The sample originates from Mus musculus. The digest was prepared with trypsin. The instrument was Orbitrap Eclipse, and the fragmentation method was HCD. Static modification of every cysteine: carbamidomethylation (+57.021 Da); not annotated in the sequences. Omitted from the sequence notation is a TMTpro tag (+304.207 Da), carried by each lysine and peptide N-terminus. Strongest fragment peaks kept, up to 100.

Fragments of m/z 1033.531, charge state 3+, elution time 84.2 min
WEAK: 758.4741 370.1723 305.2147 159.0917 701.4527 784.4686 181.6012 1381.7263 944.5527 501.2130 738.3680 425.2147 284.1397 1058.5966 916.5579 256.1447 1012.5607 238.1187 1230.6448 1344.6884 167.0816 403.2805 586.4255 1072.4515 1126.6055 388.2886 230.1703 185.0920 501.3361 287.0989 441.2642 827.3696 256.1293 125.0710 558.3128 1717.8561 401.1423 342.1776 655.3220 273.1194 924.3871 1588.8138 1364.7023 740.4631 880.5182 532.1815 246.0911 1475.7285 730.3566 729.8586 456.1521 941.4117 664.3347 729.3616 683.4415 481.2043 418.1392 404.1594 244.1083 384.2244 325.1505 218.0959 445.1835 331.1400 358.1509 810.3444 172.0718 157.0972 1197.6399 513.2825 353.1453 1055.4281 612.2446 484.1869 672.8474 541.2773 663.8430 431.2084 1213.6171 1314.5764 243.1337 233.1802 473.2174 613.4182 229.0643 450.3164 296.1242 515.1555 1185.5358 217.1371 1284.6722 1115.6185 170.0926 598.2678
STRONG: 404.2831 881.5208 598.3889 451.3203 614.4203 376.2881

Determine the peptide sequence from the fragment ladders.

The neutral mass calculated from the precursor m/z 1033.531 and charge 3+ is 3097.571 Da.

y series, read from the C-terminus, starting from water plus a proton (19.018):
y1 451.3203: +432.3025 = K(+304.21)
y2 598.3889: +147.0686 = F
y3 784.4686: +186.0797 = W
y4 881.5208: +97.0522 = P
y5 1012.5607: +131.0399 = M
y6 1126.6055: +114.0448 = N
y7 1197.6399: +71.0344 = A
y8 1284.6722: +87.0323 = S
y9 1381.7263: +97.0541 = P
What remains between the final y ion and the whole peptide (MH+)? 1716.85 = unidentified residues

b ladder, starting at 1.007 for a proton, read from the N-terminus:
b1 404.2831: +403.2758 = V with the terminal +304.21
b2 501.3361: +97.0530 = P
b3 614.4203: +113.0842 = L/I
b4 701.4527: +87.0324 = S
b5 758.4741: +57.0214 = G
b6 944.5527: +186.0786 = W
b7 1058.5966: +114.0439 = N
b8 1115.6185: +57.0219 = G
b9 1230.6448: +115.0263 = D
b10 1344.6884: +114.0436 = N
b11 1475.7285: +131.0401 = M
b12 1588.8138: +113.0853 = L/I
b13 1717.8561: +129.0423 = E

Matched to VPISGWNGDNMLEPSANMPWFK, 3097.565 Da calc. Caveat: nothing in these steps tells L from I.

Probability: 99%
Identified fragments: b1+ 404.28, y4+ 881.52, y2+ 598.39, y1+ 451.32, b3+ 614.42, a1+ 376.29, b5+ 758.47, int(PSAN) 370.17, cleaved tag 305.21, imm(W) 159.09, b4+ 701.45, y3+ 784.47, y9+ 1381.73, b6+ 944.55, int(PSANM) 501.21, int(PW) 284.14, b7+ 1058.60, a6+ 916.56, int(PW-CO) 256.14, y5+ 1012.56, int(PSA-H2O) 238.12, b9+ 1230.64, b10+ 1344.69, int(PS-H2O) 167.08, a3+ 586.43, y6+ 1126.61, int(PS) 185.09, b2+ 501.34, int(NGD) 287.10, y4++ 441.26, int(PSA) 256.13, b13+ 1717.86, int(NGDN) 401.14, int(PISGWN) 655.32, int(SAN) 273.12, b12+ 1588.81, y9-NH3+ 1364.70, b5-H2O+ 740.46, int(NM) 246.09, b11+ 1475.73, b4-H2O+ 683.44, int(GDNM) 418.14, int(SANM) 404.16, int(GW) 244.11, y3-NH3++ 384.22, int(NM-CO) 218.10, int(SGWN) 445.18, int(SGW) 331.14, int(GWN) 358.15, int(NG) 172.07, int(PS-CO) 157.10, y7+ 1197.64, int(PISGW) 541.28, int(PWF) 431.21, b9-NH3+ 1213.62, int(LE) 243.13, y8+ 1284.67, b8+ 1115.62, int(PSANMP) 598.27